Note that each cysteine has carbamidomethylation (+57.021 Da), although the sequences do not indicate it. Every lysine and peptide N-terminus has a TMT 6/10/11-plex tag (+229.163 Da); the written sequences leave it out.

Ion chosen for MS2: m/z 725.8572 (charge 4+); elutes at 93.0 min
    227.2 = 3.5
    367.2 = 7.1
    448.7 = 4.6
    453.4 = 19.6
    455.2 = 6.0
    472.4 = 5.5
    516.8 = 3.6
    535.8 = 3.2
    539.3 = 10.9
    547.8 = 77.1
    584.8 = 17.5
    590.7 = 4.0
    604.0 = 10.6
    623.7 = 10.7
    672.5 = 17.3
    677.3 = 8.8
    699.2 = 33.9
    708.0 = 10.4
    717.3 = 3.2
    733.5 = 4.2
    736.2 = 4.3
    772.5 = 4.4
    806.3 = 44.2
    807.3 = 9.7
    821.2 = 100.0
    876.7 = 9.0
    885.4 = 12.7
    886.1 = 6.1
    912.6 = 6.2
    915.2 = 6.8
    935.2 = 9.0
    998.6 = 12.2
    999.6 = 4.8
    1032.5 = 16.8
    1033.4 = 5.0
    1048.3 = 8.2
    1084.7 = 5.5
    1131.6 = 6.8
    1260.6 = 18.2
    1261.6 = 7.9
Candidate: SCAEEPEVEPEAHEGDGDKK
Est. probability: 99%
Modifications: only the fixed ones | Elemental formula: C113[13C]12H197N28[15N]3O45S | Calculated monoisotopic mass: 2899.4114 Da | Error: -4.0 ppm | Matched intensity: 91% | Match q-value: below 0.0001 | Species: Rattus norvegicus
Labelled peaks:
733.5 y2
367.2 y2²⁺
453.4 y4²⁺
539.3 y6²⁺
604.0 y7²⁺
672.5 y8²⁺
708.0 y9²⁺
772.5 y10²⁺
821.2 y11²⁺
547.8 y11³⁺
590.7 y12³⁺
935.2 y13²⁺
623.7 y13³⁺
1048.3 y15²⁺
699.2 y15³⁺
677.3 b4
806.3 b5
1032.5 b7
516.8 b7²⁺
1131.6 b8
1260.6 b9
912.6 b14²⁺
998.6 b16²⁺
1084.7 b18²⁺
876.7 y12-H2O²⁺
584.8 y12-H2O³⁺
885.4 y12²⁺ or b6-H2O
807.3 b5 isotope
1033.4 b7 isotope
1261.6 b9 isotope

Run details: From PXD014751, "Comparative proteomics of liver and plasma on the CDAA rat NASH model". This one is from Rattus norvegicus. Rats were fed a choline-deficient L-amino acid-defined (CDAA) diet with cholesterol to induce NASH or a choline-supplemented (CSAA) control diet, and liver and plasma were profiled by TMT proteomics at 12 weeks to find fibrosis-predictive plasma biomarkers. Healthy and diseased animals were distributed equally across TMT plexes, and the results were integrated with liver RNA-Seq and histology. Conditions of this sample: strain: Han Wistar (RjHan:WI); time: 12 weeks on diet; diet: CDAA and CSAA animals mixed in one TMT plex. Digest: trypsin. The instrument in this experiment was Orbitrap Fusion Lumos; ions were fragmented by CID. Low-resolution MS/MS; allow 0.5 m/z on fragment masses.